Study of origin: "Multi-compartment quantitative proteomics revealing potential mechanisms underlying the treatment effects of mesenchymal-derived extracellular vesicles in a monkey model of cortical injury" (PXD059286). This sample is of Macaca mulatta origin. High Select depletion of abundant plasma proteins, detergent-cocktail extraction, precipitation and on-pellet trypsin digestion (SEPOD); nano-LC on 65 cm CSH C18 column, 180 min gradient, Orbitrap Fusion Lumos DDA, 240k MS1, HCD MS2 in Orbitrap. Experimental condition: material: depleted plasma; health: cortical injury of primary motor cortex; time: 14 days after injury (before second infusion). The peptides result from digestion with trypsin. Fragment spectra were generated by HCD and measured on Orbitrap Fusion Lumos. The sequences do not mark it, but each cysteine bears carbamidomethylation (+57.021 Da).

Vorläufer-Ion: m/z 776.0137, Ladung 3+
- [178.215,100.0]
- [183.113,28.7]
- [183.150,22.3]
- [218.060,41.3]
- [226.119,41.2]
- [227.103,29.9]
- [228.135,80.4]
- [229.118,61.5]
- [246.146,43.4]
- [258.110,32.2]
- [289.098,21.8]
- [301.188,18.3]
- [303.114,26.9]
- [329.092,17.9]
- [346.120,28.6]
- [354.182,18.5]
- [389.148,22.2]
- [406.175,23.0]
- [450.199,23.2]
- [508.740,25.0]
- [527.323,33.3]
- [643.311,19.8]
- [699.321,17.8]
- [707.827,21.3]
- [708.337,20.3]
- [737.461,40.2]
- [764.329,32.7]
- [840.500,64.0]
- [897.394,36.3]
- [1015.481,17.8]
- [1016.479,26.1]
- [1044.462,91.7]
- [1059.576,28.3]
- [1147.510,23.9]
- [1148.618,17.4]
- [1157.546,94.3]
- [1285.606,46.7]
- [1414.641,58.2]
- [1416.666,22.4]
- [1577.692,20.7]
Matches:
1. AACTQLHDFLQEYGTQGCQV (fairly high)
PTMs: only the fixed ones
Chemical formula: C98H148N28O34S2
Mass error: +1.7 ppm
Matched intensity: 55%
Protein: Uncharacterized protein (LOC723314, H9H2P7)
Protein's organism: Macaca mulatta
Precursor neutral mass: 2325.019 Da
Assigned peaks:
y2: 246.146
y3: 406.175
b3: 303.114
b8: 897.394
b9: 1044.462
b10: 1157.546
b11: 1285.606
b11(2+): 643.311
b12: 1414.641
b12(2+): 707.827
y2-H2O: 228.135
y2-NH3: 229.118
y3-NH3: 389.148
b12-NH3(2+): 699.321
internal-GC: 218.060
internal-QE: 258.110
internal-CQ: 289.098
internal-QGC: 346.120
internal-YGTQ: 450.199